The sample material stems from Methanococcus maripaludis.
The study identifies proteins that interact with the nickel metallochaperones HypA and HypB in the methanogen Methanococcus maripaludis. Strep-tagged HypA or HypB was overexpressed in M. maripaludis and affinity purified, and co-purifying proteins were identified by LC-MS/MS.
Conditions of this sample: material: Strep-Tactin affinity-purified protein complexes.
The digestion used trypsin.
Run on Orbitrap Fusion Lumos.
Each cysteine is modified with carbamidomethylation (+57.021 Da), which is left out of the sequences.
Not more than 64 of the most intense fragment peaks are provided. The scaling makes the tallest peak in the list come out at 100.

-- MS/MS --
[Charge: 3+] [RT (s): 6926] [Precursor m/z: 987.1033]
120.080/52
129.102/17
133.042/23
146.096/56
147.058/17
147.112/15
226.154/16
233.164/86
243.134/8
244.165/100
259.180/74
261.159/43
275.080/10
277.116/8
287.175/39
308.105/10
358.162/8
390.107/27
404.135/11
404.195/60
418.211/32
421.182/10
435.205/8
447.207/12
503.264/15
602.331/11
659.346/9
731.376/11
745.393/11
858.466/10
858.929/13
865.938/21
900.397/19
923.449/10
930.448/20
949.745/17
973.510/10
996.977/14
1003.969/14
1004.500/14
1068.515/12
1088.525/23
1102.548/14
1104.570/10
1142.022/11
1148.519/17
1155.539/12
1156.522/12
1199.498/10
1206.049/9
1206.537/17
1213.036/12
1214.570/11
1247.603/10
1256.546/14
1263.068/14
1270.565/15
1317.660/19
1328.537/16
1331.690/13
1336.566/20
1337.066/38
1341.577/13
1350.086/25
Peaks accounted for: nothing assigned
Putative peptide: unknown